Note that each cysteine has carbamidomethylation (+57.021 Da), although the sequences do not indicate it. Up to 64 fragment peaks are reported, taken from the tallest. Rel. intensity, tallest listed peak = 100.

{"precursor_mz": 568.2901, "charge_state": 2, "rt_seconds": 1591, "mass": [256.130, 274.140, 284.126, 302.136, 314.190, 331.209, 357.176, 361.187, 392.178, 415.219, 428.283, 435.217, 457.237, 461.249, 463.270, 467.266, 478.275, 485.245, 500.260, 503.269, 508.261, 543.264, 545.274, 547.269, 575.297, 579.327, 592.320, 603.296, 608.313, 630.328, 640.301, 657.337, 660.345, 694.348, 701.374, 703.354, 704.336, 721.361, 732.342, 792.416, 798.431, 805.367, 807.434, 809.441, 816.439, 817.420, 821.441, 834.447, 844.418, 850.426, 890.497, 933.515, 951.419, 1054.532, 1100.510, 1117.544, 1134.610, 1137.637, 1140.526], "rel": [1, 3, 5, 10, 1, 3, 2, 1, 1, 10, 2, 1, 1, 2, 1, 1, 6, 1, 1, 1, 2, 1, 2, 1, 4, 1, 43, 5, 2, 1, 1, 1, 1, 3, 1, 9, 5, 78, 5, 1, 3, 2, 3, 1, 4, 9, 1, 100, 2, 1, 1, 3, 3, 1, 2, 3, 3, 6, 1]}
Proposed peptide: (fo)-SSVLENFVGR (highly likely)
Calculated mass: 1134.5669 Da | Error: -1.1 ppm | Intensity explained: 81% | Cleavages seen: 6 of 9 | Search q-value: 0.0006 | Neutral mass: 1134.566 Da | Residues whose order the peaks leave open: S1-S2, V8-R10
Explained peaks:
331.209,y3
478.275,y4
592.320,y5
721.361,y6
361.187,y6^2
834.447,y7
933.515,y8
467.266,y8^2
302.136,b3
415.219,b4
805.367,b7
461.249,y4-17
575.297,y5-17
703.354,y6-18
704.336,y6-17
816.439,y7-18
817.420,y7-17
284.126,b3-18
640.301,b6-18
274.140,a3
357.176,internal LEN

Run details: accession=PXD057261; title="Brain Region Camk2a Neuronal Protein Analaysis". The sample is from Mus musculus. Brain tissue sonicated in urea/SDS lysis buffer, lipid and nucleic acid removal, pre-clearing, enrichment of azide-labelled proteins on DBCO agarose beads, digestion, desalting; nanoElute C18 25 cm, 32 min gradient, timsTOF Pro DDA-PASEF. The sample: extract: BONCAT-labelled protein enrichment (DBCO beads). Cleavage enzyme: trypsin. The instrument used was timsTOF Pro.